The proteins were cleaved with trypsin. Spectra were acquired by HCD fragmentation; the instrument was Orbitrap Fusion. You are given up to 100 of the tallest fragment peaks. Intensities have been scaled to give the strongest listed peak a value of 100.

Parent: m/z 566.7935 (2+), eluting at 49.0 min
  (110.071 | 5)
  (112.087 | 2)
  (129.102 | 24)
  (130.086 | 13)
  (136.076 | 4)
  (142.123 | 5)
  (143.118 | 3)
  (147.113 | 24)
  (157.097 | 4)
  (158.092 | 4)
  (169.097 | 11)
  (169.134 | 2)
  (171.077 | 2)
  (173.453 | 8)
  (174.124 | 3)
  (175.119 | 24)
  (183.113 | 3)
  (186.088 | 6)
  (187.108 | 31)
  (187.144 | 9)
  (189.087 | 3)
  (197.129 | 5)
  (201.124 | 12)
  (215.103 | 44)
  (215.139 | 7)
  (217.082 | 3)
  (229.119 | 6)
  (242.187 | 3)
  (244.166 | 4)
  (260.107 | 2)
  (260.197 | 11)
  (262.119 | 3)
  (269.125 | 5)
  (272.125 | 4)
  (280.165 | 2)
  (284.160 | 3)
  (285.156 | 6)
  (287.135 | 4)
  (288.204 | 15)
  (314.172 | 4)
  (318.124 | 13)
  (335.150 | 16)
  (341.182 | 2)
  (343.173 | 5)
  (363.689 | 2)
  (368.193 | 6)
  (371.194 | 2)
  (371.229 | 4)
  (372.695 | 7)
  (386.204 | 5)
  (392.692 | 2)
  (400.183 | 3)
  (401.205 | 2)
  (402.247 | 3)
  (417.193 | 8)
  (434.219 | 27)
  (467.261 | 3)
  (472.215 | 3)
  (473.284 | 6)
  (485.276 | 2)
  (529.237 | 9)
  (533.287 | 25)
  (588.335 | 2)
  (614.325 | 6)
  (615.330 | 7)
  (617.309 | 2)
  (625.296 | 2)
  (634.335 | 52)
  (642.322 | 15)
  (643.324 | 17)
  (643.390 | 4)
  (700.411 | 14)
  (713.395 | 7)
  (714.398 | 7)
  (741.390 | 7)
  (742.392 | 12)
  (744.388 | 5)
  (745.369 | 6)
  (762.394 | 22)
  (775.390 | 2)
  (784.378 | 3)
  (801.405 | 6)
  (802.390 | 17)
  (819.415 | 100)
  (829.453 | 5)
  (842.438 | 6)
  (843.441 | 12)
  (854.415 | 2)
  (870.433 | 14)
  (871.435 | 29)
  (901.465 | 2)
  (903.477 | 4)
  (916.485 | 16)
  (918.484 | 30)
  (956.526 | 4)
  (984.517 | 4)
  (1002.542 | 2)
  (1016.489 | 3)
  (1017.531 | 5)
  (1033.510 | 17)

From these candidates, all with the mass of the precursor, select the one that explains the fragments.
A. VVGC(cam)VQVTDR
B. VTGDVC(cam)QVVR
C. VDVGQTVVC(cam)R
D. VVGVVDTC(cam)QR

Answer: C

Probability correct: 0.99
Ions assigned: 819.415 -> y7, 634.335 -> y5, 215.103 -> b2, 187.108 -> a2, 918.484 -> y8, 434.219 -> y3, 533.287 -> y4, 129.102 -> VG-CO internal, 175.119 -> y1, 762.394 -> y6, 1033.510 -> y9, 802.390 -> y7-NH3, 335.150 -> y2, 318.124 -> y2-NH3, 201.124 -> TV internal, 417.193 -> y3-NH3, 372.695 -> y6-H2O++, 801.405 -> y7-H2O, 745.369 -> y6-NH3, 285.156 -> VGQ internal, 186.088 -> GQ internal, 269.125 -> GQT-H2O internal, 386.204 -> VGQT internal, 744.388 -> y6-H2O, 272.125 -> DVG internal, 157.097 -> VG internal, 314.172 -> b3, 287.135 -> GQT internal, 158.092 -> y1-NH3, 183.113 -> TV-H2O internal, 1016.489 -> y9-NH3, 400.183 -> DVGQ internal, 617.309 -> y5-NH3, 901.465 -> y8-NH3, 401.205 -> y7-H2O++, 112.087 -> Imm-R-NH3, 371.194 -> b4, 260.107 -> VC(cam) internal
Likely also present: RADEGIVELK, 2+, precursor 565.31. Ions: 147.113 -> y1, 260.197 -> y2, 343.173 -> b3, 472.215 -> b4, 529.237 -> b5, 642.322 -> b6, 741.390 -> b7, 870.433 -> b8